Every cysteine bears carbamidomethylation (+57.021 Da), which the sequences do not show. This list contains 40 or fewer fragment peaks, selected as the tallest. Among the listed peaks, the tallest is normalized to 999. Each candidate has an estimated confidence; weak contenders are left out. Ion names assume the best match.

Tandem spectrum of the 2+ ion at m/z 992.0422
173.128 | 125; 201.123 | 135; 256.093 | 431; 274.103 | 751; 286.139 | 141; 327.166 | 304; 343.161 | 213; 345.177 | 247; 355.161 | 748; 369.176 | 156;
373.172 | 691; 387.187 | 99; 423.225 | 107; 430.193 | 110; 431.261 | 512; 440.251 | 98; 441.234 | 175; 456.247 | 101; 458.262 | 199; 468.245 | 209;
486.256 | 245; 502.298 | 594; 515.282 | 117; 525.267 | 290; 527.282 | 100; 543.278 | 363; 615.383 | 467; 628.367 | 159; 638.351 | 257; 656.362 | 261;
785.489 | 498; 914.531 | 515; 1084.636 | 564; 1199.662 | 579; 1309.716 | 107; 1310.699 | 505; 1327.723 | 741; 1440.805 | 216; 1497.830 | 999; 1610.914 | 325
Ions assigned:
173.128,TV-CO internal
201.123,TV internal
256.093,b3-H2O
274.103,b3
286.139,DGI internal
345.177,a4
355.161,b4-H2O
373.172,b4
431.261,y4
458.262,a5
468.245,b5-H2O
486.256,b5
502.298,y5
515.282,a6
525.267,b6-H2O
543.278,b6
615.383,y6
628.367,a7
638.351,b7-H2O
656.362,b7
785.489,y8
914.531,y9
1084.636,y11
1199.662,y12
1309.716,y13-H2O
1310.699,y13-NH3
1327.723,y13
1440.805,y14
1497.830,y15
1610.914,y16
Candidate: GDTVLGIQDGIEGLLAGNIK (99%)
Elemental formula: C86H147N23O30
Error: +0.7 ppm
Explained intensity: 89%
Bonds covered: 12 of 19
Protein match: ATP-dependent 6-phosphofructokinase (PSYICH_LOCUS2601, A0A9P0CLU4)
Position in protein: 444-463
Measured neutral mass: 1982.070 Da

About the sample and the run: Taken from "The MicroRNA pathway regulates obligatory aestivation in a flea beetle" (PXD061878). Species of origin: Psylliodes chrysocephalus. Sample details: material: whole body, adult females (pool of 4). Enzyme: trypsin. The fragmentation method was HCD, and the measurements were made on Q Exactive.